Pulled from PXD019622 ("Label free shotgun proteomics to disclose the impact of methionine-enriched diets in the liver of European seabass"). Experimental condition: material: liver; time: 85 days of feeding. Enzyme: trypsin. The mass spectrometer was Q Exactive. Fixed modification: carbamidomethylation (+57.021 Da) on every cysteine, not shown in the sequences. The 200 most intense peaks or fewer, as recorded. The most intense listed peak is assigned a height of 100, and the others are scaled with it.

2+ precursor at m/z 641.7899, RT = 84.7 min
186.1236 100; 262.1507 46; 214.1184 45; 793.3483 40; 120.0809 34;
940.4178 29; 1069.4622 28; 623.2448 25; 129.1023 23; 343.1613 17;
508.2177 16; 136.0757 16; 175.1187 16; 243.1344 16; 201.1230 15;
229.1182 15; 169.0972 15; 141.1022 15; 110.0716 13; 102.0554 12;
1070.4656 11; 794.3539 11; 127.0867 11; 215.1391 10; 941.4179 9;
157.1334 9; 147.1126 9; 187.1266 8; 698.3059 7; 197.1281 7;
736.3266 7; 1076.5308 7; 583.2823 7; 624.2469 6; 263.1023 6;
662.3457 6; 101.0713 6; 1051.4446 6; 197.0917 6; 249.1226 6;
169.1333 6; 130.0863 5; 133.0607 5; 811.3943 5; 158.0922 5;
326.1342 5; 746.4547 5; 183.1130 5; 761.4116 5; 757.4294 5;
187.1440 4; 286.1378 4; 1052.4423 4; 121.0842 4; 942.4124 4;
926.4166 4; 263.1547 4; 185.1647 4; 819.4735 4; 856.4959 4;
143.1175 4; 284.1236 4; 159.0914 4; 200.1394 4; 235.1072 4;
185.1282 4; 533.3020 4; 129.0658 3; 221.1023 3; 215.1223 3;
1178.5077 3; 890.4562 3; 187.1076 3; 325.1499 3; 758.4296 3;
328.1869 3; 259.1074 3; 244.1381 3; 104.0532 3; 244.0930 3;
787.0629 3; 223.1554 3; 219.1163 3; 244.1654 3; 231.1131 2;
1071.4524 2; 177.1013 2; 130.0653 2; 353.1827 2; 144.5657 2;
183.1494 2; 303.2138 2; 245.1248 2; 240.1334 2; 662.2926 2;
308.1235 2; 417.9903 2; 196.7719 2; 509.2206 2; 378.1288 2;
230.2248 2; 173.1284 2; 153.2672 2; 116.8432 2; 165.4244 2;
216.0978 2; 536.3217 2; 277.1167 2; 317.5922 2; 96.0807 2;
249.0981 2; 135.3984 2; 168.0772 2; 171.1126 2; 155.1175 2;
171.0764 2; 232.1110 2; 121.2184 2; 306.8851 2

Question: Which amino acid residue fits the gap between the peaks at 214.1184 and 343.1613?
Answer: With a residue mass of 129.0426, glutamate (E) matches the gap of 129.0429.

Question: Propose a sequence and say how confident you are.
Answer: NVEFGIDMDSR, probability 0.99

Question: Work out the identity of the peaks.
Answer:
175.1187  y1
262.1507  y2
508.2177  y4
623.2448  y5
736.3266  y6
793.3483  y7
940.4178  y8
1069.4622  y9
214.1184  b2
343.1613  b3
158.0922  y1-NH3
244.1381  y2-H2O
245.1248  y2-NH3
1051.4446  y9-H2O
197.0917  b2-NH3
325.1499  b3-H2O
326.1342  b3-NH3
186.1236  a2
143.1175  int GI-CO
171.1126  int GI
201.1230  int VE-CO
229.1182  int VE
249.1226  int EF-CO
259.1074  int EF-H2O
277.1167  int EF
286.1378  int GID
102.0554  E immonium
104.0532  M immonium
120.0809  F immonium
121.0842  F immonium+i
187.1266  a2+i
215.1223  b2+i
263.1547  y2+i
509.2206  y4+i
624.2469  y5+i
794.3539  y7+i
941.4179  y8+i
1052.4423  y9-H2O+i
1070.4656  y9+i

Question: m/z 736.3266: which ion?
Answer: m/z 736.3266: y6, the last 6 residues (IDMDSR), charge 1+.

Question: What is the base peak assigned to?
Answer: That peak, m/z 186.1236, is a2: the first 2 residues (NV), charge 1+, minus CO.

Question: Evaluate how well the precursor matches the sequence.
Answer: The error is -0.5 ppm, given a calculated m/z of 641.7903.